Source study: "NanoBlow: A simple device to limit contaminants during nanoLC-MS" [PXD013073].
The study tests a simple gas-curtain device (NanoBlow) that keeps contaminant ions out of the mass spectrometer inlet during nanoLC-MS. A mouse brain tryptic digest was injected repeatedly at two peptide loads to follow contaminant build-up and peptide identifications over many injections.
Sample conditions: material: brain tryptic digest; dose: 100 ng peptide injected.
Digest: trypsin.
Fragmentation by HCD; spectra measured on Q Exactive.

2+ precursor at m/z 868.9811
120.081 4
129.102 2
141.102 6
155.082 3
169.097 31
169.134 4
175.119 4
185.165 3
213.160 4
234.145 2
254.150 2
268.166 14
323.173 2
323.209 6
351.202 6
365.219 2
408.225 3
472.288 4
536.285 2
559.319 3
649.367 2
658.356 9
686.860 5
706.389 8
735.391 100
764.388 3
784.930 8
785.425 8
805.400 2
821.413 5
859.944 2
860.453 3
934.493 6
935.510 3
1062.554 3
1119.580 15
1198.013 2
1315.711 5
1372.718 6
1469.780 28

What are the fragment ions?
175.119: y1 +R, 472.288: y4 +PVT, 559.319: y5 +S, 706.389: y6 +F, 821.413: y7 +D, 934.493: y8 +L, 1062.554: y9 +Q, 1119.580: y10 +G, 1315.711: y12 +PV, 658.356: y12(2+), 1372.718: y13 +G, 686.860: y13(2+), 1469.780: y14 +P, 735.391: y14(2+), 784.930: y15(2+) +V, 169.097: b2 +PA, 268.166: b3 +V, 365.219: b4 +P, 785.425: b9-H2O, 141.102: a2, 860.453: p-NH3(2+), 155.082: internal PG, 254.150: internal VPG, 351.202: internal VPGP, 408.225: internal PGPVG, 536.285: internal PGPVGQ, 120.081: immonium F

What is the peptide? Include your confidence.
1. PAVPGPVGQLDFSPVTR - 0.99

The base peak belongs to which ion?
m/z 735.391 = y14(2+); the last 14 residues (PGPVGQLDFSPVTR), charge 2+.

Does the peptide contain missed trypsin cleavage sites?
None were missed.

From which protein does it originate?
Ankyrin-2 (Ank2, Q8C8R3), residues 3200 to 3216.